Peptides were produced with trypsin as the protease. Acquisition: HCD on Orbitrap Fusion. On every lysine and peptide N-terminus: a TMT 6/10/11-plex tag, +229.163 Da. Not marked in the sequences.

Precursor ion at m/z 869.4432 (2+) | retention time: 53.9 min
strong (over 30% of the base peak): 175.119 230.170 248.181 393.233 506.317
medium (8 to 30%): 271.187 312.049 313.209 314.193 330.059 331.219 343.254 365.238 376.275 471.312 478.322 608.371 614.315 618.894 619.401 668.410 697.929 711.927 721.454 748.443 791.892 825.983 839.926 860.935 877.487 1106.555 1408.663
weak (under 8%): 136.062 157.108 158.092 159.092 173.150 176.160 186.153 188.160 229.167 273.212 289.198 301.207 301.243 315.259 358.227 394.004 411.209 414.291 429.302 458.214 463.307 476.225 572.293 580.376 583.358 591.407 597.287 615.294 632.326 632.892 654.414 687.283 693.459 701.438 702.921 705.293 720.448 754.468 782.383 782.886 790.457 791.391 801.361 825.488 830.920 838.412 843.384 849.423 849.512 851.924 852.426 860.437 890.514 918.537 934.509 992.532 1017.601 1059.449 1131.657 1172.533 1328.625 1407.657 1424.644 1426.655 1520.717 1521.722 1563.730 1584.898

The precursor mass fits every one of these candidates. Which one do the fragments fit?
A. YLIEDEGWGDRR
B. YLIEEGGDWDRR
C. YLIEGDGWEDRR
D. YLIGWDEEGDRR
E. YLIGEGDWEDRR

B, that is, YLIEEGGDWDRR. Matches (b and y ions) = 9 for A, 12 for B, 8 for C, 8 for D and 7 for E.

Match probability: 0.99
Peak assignments: y1-H2O (157.108), y1-NH3 (158.092), immonium W (159.092), y1 (175.119), intact tag (230.170), y2-H2O (313.209), y2-NH3 (314.193), y2 (331.219), a1 (365.238), b1 (393.233), int(WDR) (458.214), a2 (478.322), b2 (506.317), a3 (591.407), y4-H2O (614.315), y4-NH3 (615.294), b3 (619.401), y4 (632.326), a4 (720.448), b4 (748.443), b11^2+ (782.383), b11^2+ isotope (782.886), y7-H2O (843.384), parent-H2O^2+ (860.437), parent-NH3^2+ (860.935), b5 (877.487), b6 (934.509), b8 (1106.555), y11-NH3 (1328.625), b10 (1407.657), b10 isotope (1408.663)